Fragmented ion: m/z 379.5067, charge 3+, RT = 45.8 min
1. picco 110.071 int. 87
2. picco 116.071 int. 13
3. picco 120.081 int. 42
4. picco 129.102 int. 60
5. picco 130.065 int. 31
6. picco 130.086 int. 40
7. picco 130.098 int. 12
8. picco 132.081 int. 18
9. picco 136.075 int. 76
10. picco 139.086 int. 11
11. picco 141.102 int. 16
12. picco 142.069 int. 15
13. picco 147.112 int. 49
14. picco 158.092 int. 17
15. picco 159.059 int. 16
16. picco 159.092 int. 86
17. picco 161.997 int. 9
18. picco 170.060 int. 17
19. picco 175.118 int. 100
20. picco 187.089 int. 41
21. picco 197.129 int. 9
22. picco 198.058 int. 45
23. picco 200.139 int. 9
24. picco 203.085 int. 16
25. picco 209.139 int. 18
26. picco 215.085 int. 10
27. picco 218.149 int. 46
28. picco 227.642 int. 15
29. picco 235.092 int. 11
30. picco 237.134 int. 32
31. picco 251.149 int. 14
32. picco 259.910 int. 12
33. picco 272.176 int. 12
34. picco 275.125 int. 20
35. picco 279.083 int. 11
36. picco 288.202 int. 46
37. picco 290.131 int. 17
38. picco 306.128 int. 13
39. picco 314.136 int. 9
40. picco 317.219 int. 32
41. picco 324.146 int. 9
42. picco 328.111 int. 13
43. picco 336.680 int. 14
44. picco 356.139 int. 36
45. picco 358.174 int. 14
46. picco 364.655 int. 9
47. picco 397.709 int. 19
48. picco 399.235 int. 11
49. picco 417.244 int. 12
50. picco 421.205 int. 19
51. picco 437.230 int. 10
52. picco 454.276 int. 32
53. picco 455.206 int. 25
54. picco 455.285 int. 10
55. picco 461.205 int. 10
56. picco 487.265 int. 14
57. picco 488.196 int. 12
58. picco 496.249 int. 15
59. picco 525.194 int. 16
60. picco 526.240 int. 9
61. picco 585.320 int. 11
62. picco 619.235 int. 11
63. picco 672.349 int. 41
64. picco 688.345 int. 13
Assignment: M(ox)MWSMHVAK - weak; alternatively MM(ox)WSMHVAK - very weak
Localization is not certain.
From protein: Nebulin (Neb, A0A571BF58)
Organism: Mus musculus
Neutral mass: 1135.498 Da
Ions assigned (best match): 110.071 imm H, 129.102 y1-18, 130.086 y1-17, 147.112 y1, 159.092 imm W, 200.139 y2-18, 215.085 b2-64, 218.149 y2, 227.642 y4^2+, 279.083 b2, 317.219 y3, 336.680 y6^2+, 356.139 internal-SMH, 358.174 precursor-64^3+, 421.205 y7-17^2+, 454.276 y4, 455.206 internal-SMHV, 488.196 b4-64, 585.320 y5, 619.235 b5-64, 672.349 y6

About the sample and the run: Sample species: Mus musculus. Experimental condition: material: tibialis anterior muscle (pooled); extract: diGly (K-ε-GG) ubiquitin remnant peptide enrichment. The digesting enzyme was trypsin. Acquisition details: instrument Orbitrap Fusion Lumos, fragmentation HCD.